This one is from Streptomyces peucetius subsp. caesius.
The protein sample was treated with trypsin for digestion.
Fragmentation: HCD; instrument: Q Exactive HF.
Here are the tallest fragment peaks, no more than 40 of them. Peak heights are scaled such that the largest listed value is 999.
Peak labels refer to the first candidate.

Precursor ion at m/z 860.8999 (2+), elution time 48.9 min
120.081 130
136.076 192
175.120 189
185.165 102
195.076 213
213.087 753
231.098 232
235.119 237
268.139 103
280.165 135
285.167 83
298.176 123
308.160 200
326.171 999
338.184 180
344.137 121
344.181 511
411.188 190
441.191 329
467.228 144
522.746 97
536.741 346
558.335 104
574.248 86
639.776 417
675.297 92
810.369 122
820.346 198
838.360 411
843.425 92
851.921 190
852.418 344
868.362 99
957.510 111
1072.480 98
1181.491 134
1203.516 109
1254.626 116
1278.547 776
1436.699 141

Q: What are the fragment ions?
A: 344.137 y3; 441.191 y4; 868.362 y7; 1181.491 y10; 1278.547 y11; 639.776 y11 2+; 231.098 b2; 344.181 b3; 213.087 b2-H2O; 326.171 b3-H2O; 235.119 internal-PH; 411.188 internal-PPTD; 574.248 internal-PPTDY; 675.297 internal-PPTDYT; 136.076 immonium Y

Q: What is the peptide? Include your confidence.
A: ETLVPPTDYTYPHMG, 0.99

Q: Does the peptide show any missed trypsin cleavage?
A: None.

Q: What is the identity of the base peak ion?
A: The peak at m/z 326.171 is the ion b3-H2O, which here means the first 3 residues (ETL), charge 1+ after loss of water.

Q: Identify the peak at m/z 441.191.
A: The identity of the m/z 441.191 peak is y4: the last 4 residues (PHMG), charge 1+.

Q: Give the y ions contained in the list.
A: y3, y4, y7, y10 and y11.